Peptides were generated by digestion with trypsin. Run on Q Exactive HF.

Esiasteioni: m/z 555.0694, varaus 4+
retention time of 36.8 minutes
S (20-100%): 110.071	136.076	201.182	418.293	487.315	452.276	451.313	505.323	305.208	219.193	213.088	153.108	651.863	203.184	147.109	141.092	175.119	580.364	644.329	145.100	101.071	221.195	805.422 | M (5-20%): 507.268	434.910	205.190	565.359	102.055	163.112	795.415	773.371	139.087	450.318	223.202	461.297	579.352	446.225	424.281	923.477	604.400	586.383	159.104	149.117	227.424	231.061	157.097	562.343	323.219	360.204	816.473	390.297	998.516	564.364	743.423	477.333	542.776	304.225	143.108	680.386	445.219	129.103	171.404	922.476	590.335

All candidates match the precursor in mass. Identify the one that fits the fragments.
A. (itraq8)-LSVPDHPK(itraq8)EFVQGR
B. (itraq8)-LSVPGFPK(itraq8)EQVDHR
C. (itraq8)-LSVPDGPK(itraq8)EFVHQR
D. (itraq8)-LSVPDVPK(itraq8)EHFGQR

(itraq8)-LSVPDVPK(itraq8)EHFGQR, labeled D.

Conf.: high, 99%
Marked peaks: [(175.12, "y1"), (360.20, "y3"), (507.27, "y4"), (644.33, "y5"), (773.37, "y6"), (651.86, "y8++"), (434.91, "y8+++"), (418.29, "b1"), (505.32, "b2"), (604.40, "b3"), (816.47, "b5"), (487.32, "b2-H2O"), (586.38, "b3-H2O"), (390.30, "a1"), (477.33, "a2"), (101.07, "imm Q"), (102.06, "imm E"), (110.07, "imm H")]